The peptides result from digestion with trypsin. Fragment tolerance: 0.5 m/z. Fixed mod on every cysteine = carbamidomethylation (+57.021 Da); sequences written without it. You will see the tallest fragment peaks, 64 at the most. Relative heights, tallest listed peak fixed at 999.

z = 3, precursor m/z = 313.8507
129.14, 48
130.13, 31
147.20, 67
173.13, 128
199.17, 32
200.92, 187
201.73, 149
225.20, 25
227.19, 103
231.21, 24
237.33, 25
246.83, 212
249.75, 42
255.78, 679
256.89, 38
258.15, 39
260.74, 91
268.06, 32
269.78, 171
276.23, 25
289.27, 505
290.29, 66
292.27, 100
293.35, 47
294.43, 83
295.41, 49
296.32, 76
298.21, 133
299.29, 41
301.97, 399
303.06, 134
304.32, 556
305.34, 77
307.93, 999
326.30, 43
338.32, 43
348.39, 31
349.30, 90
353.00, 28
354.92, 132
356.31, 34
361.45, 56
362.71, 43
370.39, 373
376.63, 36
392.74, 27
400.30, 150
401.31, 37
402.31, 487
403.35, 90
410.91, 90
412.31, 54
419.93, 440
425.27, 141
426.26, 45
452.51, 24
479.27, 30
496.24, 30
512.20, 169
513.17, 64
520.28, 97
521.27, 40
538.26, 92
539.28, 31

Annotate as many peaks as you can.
{"y2 +NR": 289.27, "y3 +I": 402.31, "y5 2+ +SI": 301.97, "y6 2+ +H": 370.39, "y7 2+ +V": 419.93, "b3 +TVH": 338.32, "b4 +S": 425.27, "b5 +I": 538.26, "b5 2+": 269.78, "b5-H2O 2+": 260.74, "a2": 173.13, "prec-H2O 3+": 307.93, "y3 iso1": 403.35, "b4 iso1": 426.26, "b5 iso1": 539.28}

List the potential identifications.
TVHSIINR [0.98]

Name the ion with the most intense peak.
Peak m/z 307.93 -> prec-H2O 3+: the whole peptide after loss of water.

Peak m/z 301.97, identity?
That peak, m/z 301.97, is y5 2+: the last 5 residues (SIINR), charge 2+.

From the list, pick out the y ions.
y2, y3, y5, y6 and y7.